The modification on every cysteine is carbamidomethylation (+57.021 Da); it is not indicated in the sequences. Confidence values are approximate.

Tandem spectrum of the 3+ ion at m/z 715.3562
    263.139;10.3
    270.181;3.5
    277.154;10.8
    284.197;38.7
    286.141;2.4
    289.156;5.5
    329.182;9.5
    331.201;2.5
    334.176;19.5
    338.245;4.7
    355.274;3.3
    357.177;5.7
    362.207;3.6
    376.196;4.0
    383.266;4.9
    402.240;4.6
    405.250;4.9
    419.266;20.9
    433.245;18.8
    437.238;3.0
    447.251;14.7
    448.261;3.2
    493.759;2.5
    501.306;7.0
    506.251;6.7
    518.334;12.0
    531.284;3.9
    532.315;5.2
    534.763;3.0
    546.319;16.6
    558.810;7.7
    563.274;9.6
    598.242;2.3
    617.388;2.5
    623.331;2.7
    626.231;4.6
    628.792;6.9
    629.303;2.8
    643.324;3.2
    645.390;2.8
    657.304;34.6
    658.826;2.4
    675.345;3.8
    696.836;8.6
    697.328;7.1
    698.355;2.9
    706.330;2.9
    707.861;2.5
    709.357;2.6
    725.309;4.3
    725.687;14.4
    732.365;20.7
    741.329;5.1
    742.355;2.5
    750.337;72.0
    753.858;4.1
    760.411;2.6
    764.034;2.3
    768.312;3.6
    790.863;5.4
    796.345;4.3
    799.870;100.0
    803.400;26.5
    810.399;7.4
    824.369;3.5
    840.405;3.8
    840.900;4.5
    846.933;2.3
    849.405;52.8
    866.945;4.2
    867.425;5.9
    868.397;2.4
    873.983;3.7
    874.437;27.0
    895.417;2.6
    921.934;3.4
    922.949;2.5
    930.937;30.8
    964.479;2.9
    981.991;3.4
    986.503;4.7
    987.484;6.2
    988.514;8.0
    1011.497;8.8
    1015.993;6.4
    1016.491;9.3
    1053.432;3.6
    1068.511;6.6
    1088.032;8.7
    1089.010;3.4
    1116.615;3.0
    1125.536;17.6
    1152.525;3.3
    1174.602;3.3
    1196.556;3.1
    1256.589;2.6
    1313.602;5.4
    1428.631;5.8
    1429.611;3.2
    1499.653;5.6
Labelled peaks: 289.156 y2 +NR; 376.196 y3 +S; 675.345 y6 +EVA; 732.365 y7 +G; 803.400 y8 +A; 874.437 y9 +A; 1011.497 y10 +H; 506.251 y10(2+); 1068.511 y11 +G; 534.763 y11(2+); 1125.536 y12 +G; 563.274 y12(2+); 1256.589 y13 +M; 628.792 y13(2+); 1313.602 y14 +G; 657.304 y14(2+); 1428.631 y15 +D; 1499.653 y16 +A; 750.337 y16(2+); 930.937 y19(2+) +YVV; 987.484 y20(2+) +L; 1015.993 y21(2+) +G; 284.197 b3 +LGL; 546.319 b5 +YV; 645.390 b6 +V; 799.870 b17(2+); 849.405 b18(2+) +V; 741.329 y16-H2O(2+); 790.863 y17-H2O(2+); 840.900 y18-NH3(2+); 921.934 y19-H2O(2+); 840.405 b18-H2O(2+); 518.334 a5; 709.357 p-H2O(3+); 263.139 internal YV; 270.181 internal VVA; 277.154 internal LY; 286.141 internal VAD; 334.176 internal GLY; 357.177 internal AGEV; 362.207 internal YVV; 433.245 internal GLYV; 1016.491 y21(2+) 13C
ID: LGLYVVADGMGGHAAGEVASNR
Match confidence: 0.99
Other candidates: n/a
Mods: none
Calculated mass: 2143.0480 Da
Explained intensity: 71%
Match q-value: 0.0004
Peptide ends: one end was not made by the enzyme
Order not shown by the fragments: Y4-V5, N21-R22

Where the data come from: Sample source (organism): Myxococcus xanthus. Proteins were digested with trypsin. MS2 spectra: HCD, acquired on Orbitrap Exploris 480.